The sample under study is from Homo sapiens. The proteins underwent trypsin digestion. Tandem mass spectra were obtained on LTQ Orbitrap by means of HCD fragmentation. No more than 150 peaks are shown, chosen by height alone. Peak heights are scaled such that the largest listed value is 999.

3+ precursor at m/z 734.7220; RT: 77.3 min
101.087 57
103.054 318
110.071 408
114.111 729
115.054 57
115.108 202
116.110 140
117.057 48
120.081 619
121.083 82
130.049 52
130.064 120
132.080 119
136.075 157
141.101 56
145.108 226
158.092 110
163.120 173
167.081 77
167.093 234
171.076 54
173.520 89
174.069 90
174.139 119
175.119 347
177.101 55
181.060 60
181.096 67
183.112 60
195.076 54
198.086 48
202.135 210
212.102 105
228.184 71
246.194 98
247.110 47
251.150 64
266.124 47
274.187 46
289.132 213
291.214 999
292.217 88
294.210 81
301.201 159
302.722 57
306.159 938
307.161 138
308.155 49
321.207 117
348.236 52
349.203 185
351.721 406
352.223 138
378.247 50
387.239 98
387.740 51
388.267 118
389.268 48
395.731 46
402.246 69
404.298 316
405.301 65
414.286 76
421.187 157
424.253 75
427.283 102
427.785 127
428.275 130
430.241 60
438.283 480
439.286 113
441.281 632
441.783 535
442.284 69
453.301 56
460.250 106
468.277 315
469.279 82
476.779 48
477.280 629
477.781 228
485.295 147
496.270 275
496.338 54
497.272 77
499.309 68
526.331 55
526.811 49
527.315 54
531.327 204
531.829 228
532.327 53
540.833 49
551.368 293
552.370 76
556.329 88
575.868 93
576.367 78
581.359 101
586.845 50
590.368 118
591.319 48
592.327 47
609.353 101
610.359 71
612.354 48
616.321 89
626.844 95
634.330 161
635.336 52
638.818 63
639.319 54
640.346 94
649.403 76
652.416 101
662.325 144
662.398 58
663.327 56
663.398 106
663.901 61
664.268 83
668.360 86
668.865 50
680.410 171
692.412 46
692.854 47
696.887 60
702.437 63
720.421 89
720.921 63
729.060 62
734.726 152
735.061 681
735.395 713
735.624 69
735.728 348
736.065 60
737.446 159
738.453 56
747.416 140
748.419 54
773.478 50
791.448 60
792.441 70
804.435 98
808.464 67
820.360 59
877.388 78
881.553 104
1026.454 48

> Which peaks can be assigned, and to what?
y1: 175.119
y2: 306.159
y3: 421.187
y5: 664.268
y7: 820.360
y8: 877.388
b1: 202.135
b2: 349.203
b3: 496.270
b4: 609.353
b5: 881.553
b5++: 441.281
b9++: 663.398
b11++: 720.421
y1-NH3: 158.092
y2-NH3: 289.132
b7-H2O++: 531.327
b8-NH3++: 581.359
a1: 174.139
a2: 321.207
a3: 468.277
precursor-NH3+++: 729.060
precursor+++: 734.726
imm. F: 120.081
reporter: 114.111
reporter: 115.108
reporter: 116.110
imm. F isotope: 121.083
y2 isotope: 307.161
b5++ isotope: 441.783
b5++ 2nd isotope: 442.284
a3 isotope: 469.279
b3 isotope: 497.272
b7-H2O++ isotope: 531.829
b7-H2O++ 2nd isotope: 532.327
b4 isotope: 610.359
b9++ isotope: 663.901
b11++ isotope: 720.921

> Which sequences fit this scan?
[iTRAQ4plex]-GFFIK[iTRAQ4plex]PTVFGGVQDDMR - 0.99

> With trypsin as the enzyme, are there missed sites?
Missed cleavages: none.

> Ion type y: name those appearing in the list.
y1, y2, y3, y5, y7 and y8.

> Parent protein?
Aldehyde dehydrogenase X, mitochondrial (ALDH1B1, P30837), residues 395 to 411.